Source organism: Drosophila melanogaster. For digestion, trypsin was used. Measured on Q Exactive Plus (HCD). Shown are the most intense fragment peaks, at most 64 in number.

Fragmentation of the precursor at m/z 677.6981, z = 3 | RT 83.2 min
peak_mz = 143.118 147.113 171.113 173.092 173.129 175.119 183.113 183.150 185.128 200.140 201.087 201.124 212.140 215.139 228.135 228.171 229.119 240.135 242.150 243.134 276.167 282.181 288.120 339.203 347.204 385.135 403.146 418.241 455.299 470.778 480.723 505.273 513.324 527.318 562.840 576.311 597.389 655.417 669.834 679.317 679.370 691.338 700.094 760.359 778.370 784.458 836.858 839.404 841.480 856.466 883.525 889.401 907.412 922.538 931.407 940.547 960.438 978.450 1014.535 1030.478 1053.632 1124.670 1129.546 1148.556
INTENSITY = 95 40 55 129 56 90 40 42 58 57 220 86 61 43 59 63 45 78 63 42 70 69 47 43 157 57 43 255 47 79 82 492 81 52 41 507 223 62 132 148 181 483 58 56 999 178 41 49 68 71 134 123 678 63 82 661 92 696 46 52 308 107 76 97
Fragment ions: [(175.119, "y1"), (276.167, "y2"), (347.204, "y3"), (418.241, "y4"), (505.273, "y5"), (576.311, "y6"), (691.338, "y7"), (778.370, "y8"), (907.412, "y9"), (978.450, "y10"), (1148.556, "y12"), (228.171, "b2"), (455.299, "b4"), (655.417, "b6"), (784.458, "b7"), (883.525, "b8"), (940.547, "b9"), (470.778, "b9^2"), (1053.632, "b10"), (527.318, "b10^2"), (1124.670, "b11"), (562.840, "b11^2"), (760.359, "y8-18"), (889.401, "y9-18"), (960.438, "y10-18"), (480.723, "y10-18^2"), (922.538, "b9-18"), (143.118, "GI-28 internal"), (171.113, "GI internal"), (173.092, "AT internal"), (173.129, "SL-28 internal"), (183.113, "SL-18 internal"), (185.128, "IA internal"), (200.140, "VQ-28 internal"), (201.087, "AE internal"), (201.124, "SL internal"), (215.139, "LE-28 internal"), (228.135, "VQ internal"), (229.119, "EV internal"), (242.150, "GIA internal"), (243.134, "LE internal"), (288.120, "AES internal"), (403.146, "AESD internal")]
Top hit: VKVQSLEVGIAESDASAATR (prob. 99%)
PTMs: none
Calculated monoisotopic mass: 2030.0644 Da
Mass error: +4.0 ppm
Explained intensity: 82%
Measured neutral mass: 2030.072 Da